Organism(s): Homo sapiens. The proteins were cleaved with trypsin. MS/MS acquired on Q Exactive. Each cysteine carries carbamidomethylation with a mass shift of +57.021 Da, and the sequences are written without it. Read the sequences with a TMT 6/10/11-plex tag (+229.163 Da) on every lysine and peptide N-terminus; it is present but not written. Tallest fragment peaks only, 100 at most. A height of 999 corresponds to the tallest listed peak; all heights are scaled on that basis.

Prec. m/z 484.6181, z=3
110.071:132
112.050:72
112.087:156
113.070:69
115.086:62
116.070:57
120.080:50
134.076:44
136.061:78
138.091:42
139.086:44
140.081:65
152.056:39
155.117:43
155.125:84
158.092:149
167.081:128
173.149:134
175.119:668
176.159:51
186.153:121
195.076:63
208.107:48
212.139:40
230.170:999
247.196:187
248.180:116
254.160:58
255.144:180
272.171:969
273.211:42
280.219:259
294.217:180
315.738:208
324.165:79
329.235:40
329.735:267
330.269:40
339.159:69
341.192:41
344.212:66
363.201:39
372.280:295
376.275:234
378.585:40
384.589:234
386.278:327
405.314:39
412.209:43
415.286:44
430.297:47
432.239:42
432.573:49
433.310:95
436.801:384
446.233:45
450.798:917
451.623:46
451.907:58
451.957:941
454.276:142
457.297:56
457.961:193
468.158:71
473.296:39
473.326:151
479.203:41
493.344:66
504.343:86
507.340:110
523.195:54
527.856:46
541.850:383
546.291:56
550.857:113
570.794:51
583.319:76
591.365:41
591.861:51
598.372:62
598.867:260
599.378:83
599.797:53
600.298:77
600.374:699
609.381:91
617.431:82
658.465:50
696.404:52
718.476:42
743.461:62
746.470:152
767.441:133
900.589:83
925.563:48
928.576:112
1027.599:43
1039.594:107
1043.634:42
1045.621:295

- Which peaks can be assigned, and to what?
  [(175.119, "y1"), (272.171, "y2"), (294.217, "b1++"), (658.465, "b2"), (329.735, "b2++"), (386.278, "b3++"), (900.589, "b4"), (450.798, "b4++"), (507.340, "b5++"), (158.092, "y1-NH3"), (254.160, "y2-H2O"), (255.144, "y2-NH3"), (341.192, "y3-H3PO4"), (454.276, "y4-H3PO4"), (583.319, "y5-H3PO4"), (696.404, "y6-H3PO4"), (767.441, "y7-H3PO4"), (541.850, "b6-H3PO4++"), (451.957, "precursor-H3PO4+++"), (112.087, "Imm-R-NH3"), (230.170, "intact tag")]

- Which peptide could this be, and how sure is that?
  KALEIS(+79.97)PR 0.99

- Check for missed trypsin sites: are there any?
  1 missed, following K1.

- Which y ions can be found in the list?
  y1 and y2.

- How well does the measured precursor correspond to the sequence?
  From the calculated m/z, 484.6178, an error of +0.7 ppm follows.

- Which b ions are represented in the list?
  b1, b2, b3, b4 and b5.